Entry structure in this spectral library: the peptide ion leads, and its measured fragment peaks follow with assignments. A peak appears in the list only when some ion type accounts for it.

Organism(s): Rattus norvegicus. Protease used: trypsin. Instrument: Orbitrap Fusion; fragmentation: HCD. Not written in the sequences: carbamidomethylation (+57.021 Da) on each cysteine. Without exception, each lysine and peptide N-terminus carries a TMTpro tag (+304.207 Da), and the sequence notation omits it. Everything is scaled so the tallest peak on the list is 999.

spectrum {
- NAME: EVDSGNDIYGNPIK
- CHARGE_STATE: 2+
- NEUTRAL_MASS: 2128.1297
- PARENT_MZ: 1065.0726
No.,mz,Intensity,annotation
1,136.076,27,immonium Y
2,305.214,201,tag ion
3,335.135,23,int. YGN
4,374.131,32,int. DSGN
5,406.262,73,a1
6,434.257,425,b1
7,451.320,804,y1
8,505.331,47,a2
9,533.325,179,b2
10,564.404,52,y2
11,643.446,41,y3-H2O
12,648.352,459,b3
13,661.457,999,y3
14,735.384,98,b4
15,758.473,38,y4-NH3
16,775.500,89,y4
17,792.406,65,b5
18,832.521,229,y5
19,878.455,22,a6
20,906.449,97,b6
21,995.584,144,y6
22,1003.464,50,b7-H2O
23,1021.475,616,b7
24,1056.067,24,precursor-H2O 2+
25,1056.559,61,precursor-NH3 2+
26,1106.564,42,a8
27,1108.668,62,y7
28,1116.546,22,b8-H2O
29,1134.559,216,b8
30,1269.629,30,a9
31,1297.621,104,b9
32,1354.645,67,b10
33,1440.690,31,a11
34,1450.676,20,b11-H2O
35,1451.663,33,b11-NH3
36,1468.686,180,b11
37,1481.790,29,y11
38,1678.828,21,b13
}
Confidence in the match: secure, 99%

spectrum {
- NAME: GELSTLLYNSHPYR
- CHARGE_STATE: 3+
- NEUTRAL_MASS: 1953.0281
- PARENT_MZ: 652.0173
No.,mz,Intensity,annotation
1,136.076,394,immonium Y
2,175.119,332,y1
3,197.103,59,int. SH-CO
4,225.098,71,int. SH
5,233.128,70,int. PY-CO
6,235.119,55,int. HP
7,261.123,94,int. PY
8,278.114,64,int. YN
9,286.651,82,y4 2+
10,305.214,70,tag ion
11,321.156,50,y2-NH3
12,330.166,57,y5 2+
13,338.182,107,y2
14,339.141,59,int. NSH
15,362.236,115,b1
16,387.188,61,y6 2+
17,418.208,275,y3-NH3
18,435.235,900,y3
19,463.283,67,a2
20,468.719,102,y7 2+
21,491.278,997,b2
22,502.204,94,int. YNSH
23,525.262,58,y8 2+
24,572.294,260,y4
25,576.368,85,a3
26,604.362,607,b3
27,659.326,385,y5
28,673.384,449,b4-H2O
29,691.394,429,b4
30,756.342,109,y6-NH3
31,764.447,114,a5
32,773.369,680,y6
33,774.432,759,b5-H2O
34,792.442,876,b5
35,877.531,85,a6
36,887.515,176,b6-H2O
37,905.526,462,b6
38,919.405,134,y7-NH3
39,936.432,999,y7
40,1018.610,174,b7
41,1032.490,80,y8-NH3
42,1049.516,573,y8
43,1162.600,136,y9
44,1263.648,56,y10
}
Confidence in the match: secure, 99%